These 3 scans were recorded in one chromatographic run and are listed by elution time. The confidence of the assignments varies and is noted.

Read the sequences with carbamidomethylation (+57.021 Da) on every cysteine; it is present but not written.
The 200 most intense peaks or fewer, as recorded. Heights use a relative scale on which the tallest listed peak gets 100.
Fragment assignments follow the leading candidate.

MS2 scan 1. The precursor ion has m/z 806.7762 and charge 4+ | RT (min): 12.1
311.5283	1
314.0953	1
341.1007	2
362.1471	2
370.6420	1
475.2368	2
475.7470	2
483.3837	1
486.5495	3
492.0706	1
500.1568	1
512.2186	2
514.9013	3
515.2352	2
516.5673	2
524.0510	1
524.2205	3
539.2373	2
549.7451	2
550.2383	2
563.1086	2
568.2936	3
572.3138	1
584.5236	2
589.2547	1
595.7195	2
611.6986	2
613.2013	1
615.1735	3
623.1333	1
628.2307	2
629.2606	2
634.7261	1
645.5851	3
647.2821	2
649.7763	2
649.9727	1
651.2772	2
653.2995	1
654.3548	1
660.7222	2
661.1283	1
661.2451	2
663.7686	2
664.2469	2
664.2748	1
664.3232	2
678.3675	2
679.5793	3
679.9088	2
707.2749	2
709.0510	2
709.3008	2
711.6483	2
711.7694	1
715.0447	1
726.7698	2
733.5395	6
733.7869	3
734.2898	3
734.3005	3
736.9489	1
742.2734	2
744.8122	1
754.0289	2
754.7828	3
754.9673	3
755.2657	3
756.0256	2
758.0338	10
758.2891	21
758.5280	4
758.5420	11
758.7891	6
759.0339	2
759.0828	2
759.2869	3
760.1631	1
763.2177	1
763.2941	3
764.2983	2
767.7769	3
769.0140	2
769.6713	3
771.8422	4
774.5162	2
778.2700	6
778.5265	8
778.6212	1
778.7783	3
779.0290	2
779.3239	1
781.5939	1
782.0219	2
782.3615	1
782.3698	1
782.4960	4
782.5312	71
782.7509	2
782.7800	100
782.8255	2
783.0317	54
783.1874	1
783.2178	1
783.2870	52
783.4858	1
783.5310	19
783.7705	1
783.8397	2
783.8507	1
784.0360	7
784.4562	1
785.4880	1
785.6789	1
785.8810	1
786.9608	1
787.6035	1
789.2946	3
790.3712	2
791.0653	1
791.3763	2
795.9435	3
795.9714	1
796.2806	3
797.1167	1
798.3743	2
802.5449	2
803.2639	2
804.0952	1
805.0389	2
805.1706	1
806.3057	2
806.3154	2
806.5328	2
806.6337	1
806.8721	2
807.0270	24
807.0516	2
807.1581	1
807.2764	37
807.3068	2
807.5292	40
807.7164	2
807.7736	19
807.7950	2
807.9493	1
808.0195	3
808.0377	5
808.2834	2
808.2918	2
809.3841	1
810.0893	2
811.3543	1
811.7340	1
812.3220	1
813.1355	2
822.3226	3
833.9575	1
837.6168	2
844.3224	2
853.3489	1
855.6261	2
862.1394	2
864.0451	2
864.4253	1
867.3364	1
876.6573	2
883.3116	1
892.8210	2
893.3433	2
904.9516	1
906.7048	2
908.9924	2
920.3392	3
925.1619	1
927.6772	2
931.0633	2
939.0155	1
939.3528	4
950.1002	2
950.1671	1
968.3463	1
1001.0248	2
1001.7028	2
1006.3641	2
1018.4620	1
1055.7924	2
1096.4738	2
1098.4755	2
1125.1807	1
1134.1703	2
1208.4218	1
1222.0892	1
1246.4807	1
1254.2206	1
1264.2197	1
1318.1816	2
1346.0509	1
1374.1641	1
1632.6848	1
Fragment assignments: no assignments
Likeliest peptide: no reliable match

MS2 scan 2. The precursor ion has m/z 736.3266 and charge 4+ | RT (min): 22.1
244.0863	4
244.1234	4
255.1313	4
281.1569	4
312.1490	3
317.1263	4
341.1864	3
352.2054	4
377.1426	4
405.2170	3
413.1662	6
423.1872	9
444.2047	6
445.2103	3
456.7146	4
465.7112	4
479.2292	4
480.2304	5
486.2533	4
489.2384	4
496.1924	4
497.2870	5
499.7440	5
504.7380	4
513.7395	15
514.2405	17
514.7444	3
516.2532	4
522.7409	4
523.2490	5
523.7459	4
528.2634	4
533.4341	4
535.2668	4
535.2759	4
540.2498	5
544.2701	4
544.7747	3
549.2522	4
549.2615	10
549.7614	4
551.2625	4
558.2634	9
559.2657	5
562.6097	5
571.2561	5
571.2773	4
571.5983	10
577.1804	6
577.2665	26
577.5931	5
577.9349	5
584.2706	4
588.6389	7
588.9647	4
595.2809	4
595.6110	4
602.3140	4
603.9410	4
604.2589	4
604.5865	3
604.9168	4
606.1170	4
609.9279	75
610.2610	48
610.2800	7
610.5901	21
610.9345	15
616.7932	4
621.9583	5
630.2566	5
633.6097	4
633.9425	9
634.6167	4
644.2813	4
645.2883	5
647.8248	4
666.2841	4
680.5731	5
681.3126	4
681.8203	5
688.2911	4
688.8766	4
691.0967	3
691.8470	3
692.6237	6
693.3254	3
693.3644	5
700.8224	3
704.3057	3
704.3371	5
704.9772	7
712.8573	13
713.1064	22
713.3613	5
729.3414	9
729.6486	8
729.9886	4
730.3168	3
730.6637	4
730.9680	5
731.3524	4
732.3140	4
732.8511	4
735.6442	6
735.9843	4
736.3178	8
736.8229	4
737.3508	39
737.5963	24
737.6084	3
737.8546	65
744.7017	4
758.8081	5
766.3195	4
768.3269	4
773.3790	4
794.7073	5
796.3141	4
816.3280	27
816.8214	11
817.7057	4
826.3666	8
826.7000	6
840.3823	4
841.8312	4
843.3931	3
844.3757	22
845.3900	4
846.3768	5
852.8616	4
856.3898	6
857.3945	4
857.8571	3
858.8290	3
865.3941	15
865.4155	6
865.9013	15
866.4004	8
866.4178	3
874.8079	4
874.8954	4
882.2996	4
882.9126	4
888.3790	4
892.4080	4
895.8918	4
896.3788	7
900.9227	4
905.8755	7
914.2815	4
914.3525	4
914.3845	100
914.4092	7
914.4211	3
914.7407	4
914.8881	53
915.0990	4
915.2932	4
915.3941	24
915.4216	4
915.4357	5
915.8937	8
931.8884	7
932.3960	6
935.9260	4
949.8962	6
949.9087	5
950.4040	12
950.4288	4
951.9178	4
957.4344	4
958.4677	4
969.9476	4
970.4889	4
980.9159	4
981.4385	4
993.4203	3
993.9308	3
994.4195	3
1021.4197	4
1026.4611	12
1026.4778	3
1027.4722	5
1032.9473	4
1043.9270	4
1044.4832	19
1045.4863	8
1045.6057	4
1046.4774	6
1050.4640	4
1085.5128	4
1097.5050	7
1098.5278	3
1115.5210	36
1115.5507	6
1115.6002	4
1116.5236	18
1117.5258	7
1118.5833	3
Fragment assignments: no assignments
Likeliest peptide: unknown

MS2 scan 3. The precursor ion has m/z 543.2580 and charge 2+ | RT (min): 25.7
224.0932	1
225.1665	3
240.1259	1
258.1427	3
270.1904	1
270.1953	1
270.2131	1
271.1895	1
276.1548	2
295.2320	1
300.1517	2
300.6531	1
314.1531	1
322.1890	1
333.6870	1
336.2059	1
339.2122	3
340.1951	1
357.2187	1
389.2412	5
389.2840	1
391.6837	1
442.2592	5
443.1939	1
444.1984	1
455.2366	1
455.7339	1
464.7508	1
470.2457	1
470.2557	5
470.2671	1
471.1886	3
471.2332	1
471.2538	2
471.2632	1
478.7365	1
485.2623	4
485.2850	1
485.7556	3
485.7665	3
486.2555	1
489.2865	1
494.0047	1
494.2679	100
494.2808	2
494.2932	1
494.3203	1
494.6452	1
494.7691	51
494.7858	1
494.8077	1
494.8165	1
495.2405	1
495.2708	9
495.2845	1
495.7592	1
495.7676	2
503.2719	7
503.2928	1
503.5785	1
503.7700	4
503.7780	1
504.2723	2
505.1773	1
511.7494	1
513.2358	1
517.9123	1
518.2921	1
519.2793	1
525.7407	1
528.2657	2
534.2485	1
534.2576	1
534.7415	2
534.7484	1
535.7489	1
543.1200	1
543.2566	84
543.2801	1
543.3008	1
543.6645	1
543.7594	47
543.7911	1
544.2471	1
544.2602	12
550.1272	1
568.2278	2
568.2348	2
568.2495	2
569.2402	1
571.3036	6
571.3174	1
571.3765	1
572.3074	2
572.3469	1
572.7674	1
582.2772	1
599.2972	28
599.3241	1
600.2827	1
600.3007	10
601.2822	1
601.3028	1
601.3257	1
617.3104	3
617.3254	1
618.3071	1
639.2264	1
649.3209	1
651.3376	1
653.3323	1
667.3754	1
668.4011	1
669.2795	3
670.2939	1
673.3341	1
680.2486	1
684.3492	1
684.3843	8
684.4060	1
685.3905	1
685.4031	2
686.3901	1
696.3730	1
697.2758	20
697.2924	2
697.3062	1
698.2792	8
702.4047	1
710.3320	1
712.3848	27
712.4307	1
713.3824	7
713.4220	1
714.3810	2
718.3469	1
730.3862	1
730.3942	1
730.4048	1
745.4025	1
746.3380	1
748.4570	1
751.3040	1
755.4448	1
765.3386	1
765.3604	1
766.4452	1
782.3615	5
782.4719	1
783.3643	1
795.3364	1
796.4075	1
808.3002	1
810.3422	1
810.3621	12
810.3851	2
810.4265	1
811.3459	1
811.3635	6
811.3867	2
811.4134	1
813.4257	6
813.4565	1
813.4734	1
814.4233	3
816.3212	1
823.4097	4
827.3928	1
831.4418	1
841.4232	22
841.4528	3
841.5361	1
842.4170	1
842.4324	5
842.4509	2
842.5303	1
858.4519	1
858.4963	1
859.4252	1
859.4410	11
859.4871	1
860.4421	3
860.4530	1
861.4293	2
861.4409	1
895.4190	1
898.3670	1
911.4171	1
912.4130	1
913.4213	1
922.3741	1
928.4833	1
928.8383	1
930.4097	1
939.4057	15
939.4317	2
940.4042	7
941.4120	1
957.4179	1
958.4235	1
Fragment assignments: 276.1548 [y2 +EK], 389.2412 [y3 +I], 649.3209 [y5 +ME], 816.3212 [y6 +S(+79.97)], 270.1953 [b2 +RL], 568.2348 [b4 +S(+79.97)M], 697.2758 [b5 +E], 810.3621 [b6 +I], 939.4057 [b7 +E], 258.1427 [y2-H2O], 718.3469 [y6-H3PO4], 339.2122 [b3-H3PO4], 470.2557 [b4-H3PO4], 599.2972 [b5-H3PO4], 680.2486 [b5-NH3], 300.1517 [b5-H3PO4^2+], 712.3848 [b6-H3PO4], 841.4232 [b7-H3PO4], 922.3741 [b7-NH3], 669.2795 [a5], 782.3615 [a6], 494.2679 [parent-H3PO4^2+], 534.2485 [parent-H2O^2+], 534.7415 [parent-NH3^2+], 543.2566 [parent^2+], 300.6531 [b5-H3PO4^2+ iso1], 534.7484 [parent-H2O^2+ iso1], 569.2402 [b4 iso1], 600.3007 [b5-H3PO4 iso1], 601.3028 [b5-H3PO4 iso2], 698.2792 [b5 iso1], 713.3824 [b6-H3PO4 iso1], 714.3810 [b6-H3PO4 iso2], 783.3643 [a6 iso1], 940.4042 [b7 iso1], 941.4120 [b7 iso2]
Likeliest peptide: RLS(+79.97)MEIEK, probability 90%
Formula: C42H77N12O17PS; Matched intensity: 52%

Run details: This one is from Homo sapiens. Sample details: strain: HEK293T; material: cell lysate; extract: TiO2 phosphopeptide enrichment; genotype: GFP only (control). The digesting enzyme was trypsin.